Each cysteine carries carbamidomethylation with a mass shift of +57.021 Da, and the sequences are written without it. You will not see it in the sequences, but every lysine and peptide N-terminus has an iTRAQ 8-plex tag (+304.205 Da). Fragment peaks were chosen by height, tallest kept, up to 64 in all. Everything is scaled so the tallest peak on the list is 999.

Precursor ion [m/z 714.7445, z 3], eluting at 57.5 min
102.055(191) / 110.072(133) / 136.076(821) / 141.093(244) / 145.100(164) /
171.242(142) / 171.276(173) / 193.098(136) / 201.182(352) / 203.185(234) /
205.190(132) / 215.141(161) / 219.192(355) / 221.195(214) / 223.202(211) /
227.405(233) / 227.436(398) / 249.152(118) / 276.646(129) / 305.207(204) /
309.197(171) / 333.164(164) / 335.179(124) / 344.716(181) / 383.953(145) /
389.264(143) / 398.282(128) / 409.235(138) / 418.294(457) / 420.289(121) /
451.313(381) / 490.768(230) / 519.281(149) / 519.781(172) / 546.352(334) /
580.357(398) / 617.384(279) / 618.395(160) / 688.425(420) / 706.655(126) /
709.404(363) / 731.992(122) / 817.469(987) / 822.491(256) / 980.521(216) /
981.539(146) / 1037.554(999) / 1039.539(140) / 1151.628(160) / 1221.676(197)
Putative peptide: IQAAEYGLAVLEEK, near certain, 99%
Mods: only the fixed ones; Chemical formula: C83[13C]14H160N22[15N]2O29; Calculated mass: 2141.2193 Da; Mass error: -3.6 ppm; Explained intensity: 49%; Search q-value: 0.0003; Precursor neutral mass: 2141.212 Da; Order taken from the database: L8-A9
Matched peaks: 102.055 -> imm E; 136.076 -> imm Y; 418.294 -> b1; 451.313 -> y1; 546.352 -> b2; 580.357 -> y2; 617.384 -> b3; 688.425 -> b4; 709.404 -> y3; 817.469 -> b5; 822.491 -> y4; 980.521 -> b6; 1037.554 -> b7; 1221.676 -> b9

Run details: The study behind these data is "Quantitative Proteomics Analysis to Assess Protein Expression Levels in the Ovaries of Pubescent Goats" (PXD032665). The biological source of the sample is Capra hircus. Recorded for this sample: strain: Anhui white goat; material: ovary; itraq mix: prepubertal and pubertal ovaries. Proteolytic enzyme: trypsin. The instrument in this experiment was Q Exactive HF.